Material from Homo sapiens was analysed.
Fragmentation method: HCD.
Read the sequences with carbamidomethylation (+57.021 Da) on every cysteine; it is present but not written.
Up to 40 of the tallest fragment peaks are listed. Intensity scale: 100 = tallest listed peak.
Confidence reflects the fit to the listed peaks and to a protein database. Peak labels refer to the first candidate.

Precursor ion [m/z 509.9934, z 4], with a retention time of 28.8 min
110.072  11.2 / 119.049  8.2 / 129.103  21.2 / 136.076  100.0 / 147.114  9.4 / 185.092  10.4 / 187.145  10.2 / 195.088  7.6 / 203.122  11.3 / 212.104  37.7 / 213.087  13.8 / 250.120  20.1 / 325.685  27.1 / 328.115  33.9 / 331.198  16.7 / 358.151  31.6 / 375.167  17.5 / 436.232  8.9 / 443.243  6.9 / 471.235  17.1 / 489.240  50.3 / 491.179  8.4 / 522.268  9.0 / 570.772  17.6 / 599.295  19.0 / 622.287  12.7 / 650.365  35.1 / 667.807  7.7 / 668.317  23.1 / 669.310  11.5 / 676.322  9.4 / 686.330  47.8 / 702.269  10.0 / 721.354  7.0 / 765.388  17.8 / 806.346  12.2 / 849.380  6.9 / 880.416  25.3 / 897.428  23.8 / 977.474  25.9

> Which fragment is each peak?
147.11: y1 +K, 331.20: y3 +PS, 650.37: y5 +YR, 325.69: y5++, 765.39: y6 +D, 880.42: y7 +D, 977.47: y8 +P, 489.24: y8++, 570.77: y9++ +Y, 676.32: y11++ +PN, 358.15: b3 +YGH, 471.24: b4 +I, 599.30: b5 +Q, 686.33: b6 +S, 897.43: b8 +PN, 129.10: y1-H2O, 667.81: y11-NH3++, 668.32: b6-H2O, 669.31: b6-NH3, 443.24: a4, 185.09: int SP, 195.09: int GH, 212.10: int PN, 213.09: int PD, 328.12: int PDD, 375.17: int PNY, 436.23: int GHIQ, 491.18: int YPDD, 110.07: immonium H, 136.08: immonium Y

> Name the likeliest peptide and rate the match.
YGHIQSPNYPDDYRPSK
ID confidence: 99%
Other possibilities: n/a

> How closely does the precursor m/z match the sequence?
We calculate m/z 509.9920, so the error is +2.8 ppm.